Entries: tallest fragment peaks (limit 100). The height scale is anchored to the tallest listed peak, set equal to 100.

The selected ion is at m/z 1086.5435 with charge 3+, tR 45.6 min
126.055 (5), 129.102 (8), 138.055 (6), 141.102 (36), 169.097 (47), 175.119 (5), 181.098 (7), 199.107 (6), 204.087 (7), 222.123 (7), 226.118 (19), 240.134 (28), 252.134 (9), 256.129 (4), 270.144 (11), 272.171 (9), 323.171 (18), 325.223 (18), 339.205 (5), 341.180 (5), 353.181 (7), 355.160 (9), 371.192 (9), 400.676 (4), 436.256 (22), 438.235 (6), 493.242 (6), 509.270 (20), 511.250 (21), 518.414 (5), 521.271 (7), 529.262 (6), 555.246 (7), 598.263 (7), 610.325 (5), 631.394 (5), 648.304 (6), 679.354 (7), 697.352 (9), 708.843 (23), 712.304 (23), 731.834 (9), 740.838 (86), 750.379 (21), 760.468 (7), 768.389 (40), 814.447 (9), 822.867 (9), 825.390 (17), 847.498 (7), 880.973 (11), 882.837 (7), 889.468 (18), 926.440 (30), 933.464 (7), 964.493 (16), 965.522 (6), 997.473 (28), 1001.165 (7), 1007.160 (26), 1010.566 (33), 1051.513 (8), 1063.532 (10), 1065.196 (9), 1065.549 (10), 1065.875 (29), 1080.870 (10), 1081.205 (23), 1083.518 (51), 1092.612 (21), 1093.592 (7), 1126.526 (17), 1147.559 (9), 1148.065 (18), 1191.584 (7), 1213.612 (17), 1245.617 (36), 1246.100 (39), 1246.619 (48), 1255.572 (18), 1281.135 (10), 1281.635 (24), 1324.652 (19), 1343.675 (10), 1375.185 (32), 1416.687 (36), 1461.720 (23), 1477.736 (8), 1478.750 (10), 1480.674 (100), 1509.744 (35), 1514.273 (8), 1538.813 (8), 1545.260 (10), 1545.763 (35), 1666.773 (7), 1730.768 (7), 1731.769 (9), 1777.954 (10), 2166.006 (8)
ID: APAPTATSAPVKPGPALSYPQEEATLNEM(+15.99)FR, firm
Mods: oxidation on M29
Explained intensity: 70%
Cleavages seen: 19 of 30
From protein: Dickkopf-related protein 3 (DKK3, Q9UBP4)
Position in protein: 22-52
Taxon: Homo sapiens
Fragment ions: 141.102 -> a2, 169.097 -> b2, 175.119 -> y1, 181.098 -> PT-18 internal, 199.107 -> PT internal, 222.123 -> b3-18, 226.118 -> PQ internal, 240.134 -> b3, 252.134 -> PGP internal, 256.129 -> SAP internal, 270.144 -> APT internal, 323.171 -> PGPA internal, 325.223 -> PVK internal, 341.180 -> APTA internal, 355.160 -> PQE internal, 371.192 -> PTAT internal, 436.256 -> PGPAL internal, 438.235 -> b5, 509.270 -> b6, 529.262 -> PTATSA internal, 555.246 -> y9-17^2, 598.263 -> y4, 610.325 -> b7, 648.304 -> y5-64, 697.352 -> b8, 708.843 -> y12-64^2, 712.304 -> y5, 731.834 -> y12-18^2, 740.838 -> y12^2, 750.379 -> b9-18, 768.389 -> b9, 825.390 -> y6, 880.973 -> b19-17^2, 889.468 -> b19^2, 926.440 -> y7, 997.473 -> y8, 1051.513 -> y19-64^2, 1080.870 -> parent-17^3, 1081.205 -> parent-17^3 isotope, 1083.518 -> y19^2, 1092.612 -> b12, 1126.526 -> y9, 1147.559 -> y20^2, 1148.065 -> y20^2 isotope, 1213.612 -> y22-64^2, 1245.617 -> y22^2, 1255.572 -> y10, 1281.135 -> y23^2, 1281.635 -> y23^2 isotope, 1324.652 -> y24^2, 1375.185 -> y25^2, 1477.736 -> y28-64^2, 1480.674 -> y12, 1509.744 -> y28^2, 1545.260 -> y29^2, 1545.763 -> y29^2 isotope, 1666.773 -> y14-64, 1730.768 -> y14, 1731.769 -> y14 isotope, 1777.954 -> b19, 2166.006 -> y19

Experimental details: The material is from Homo sapiens. Fragmentation used: HCD.